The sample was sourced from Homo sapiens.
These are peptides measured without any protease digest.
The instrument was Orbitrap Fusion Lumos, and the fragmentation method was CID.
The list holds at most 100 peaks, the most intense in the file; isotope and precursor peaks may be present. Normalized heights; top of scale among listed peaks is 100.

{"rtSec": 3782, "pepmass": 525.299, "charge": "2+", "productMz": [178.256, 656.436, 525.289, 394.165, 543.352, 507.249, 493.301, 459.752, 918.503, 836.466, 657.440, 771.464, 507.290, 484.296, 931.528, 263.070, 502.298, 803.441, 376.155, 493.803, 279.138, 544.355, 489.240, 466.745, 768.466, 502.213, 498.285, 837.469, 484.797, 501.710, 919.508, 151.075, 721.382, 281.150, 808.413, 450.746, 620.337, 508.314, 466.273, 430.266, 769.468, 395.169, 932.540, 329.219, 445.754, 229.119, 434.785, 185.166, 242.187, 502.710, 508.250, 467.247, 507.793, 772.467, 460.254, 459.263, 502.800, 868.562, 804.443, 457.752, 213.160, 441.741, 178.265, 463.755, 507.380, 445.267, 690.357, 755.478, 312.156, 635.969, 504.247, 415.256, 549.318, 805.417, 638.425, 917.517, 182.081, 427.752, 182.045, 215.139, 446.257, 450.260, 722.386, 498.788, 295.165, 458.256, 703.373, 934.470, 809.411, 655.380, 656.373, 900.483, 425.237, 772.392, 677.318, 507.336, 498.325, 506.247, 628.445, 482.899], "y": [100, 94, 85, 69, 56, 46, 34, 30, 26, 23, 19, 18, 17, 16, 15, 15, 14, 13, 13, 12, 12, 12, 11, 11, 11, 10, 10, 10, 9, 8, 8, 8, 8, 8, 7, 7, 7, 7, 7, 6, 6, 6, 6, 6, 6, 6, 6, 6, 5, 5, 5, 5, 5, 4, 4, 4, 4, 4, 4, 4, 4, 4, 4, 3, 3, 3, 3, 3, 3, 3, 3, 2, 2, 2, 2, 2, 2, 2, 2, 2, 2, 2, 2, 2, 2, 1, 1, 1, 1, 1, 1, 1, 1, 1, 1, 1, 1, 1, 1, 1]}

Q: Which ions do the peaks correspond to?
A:
y2 +M(+15.99)L 279.138
y3 +D 394.165
y4 +I 507.249
y5 +I 620.337
y6 +T 721.382
y7 +S 808.413
b2 +KL 242.187
b3 +S 329.219
b4 +T 430.266
b5 +I 543.352
b6 +I 656.436
b7 +D 771.464
b8 +M(+15.99) 918.503
b8++ 459.752
y2-CH4SO 215.139
y3-H2O 376.155
y4-H2O 489.240
y6-H2O 703.373
b6-H2O 638.425
b8-H2O 900.483
b8-H2O++ 450.746
a6 628.445
prec-CH4SO++ 493.301
int. ID 229.119
int. DM(+15.99) 263.070
int. LSTI 415.256
y3 isotope 395.169
b8++ isotope 460.254
prec-CH4SO++ isotope 493.803
b5 isotope 544.355
b6 isotope 657.440
y6 isotope 722.386
b7 isotope 772.467
y7 isotope 809.411
b8 isotope 919.508

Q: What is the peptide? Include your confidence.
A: KLSTIIDM(+15.99)L
Confidence in the match: 99%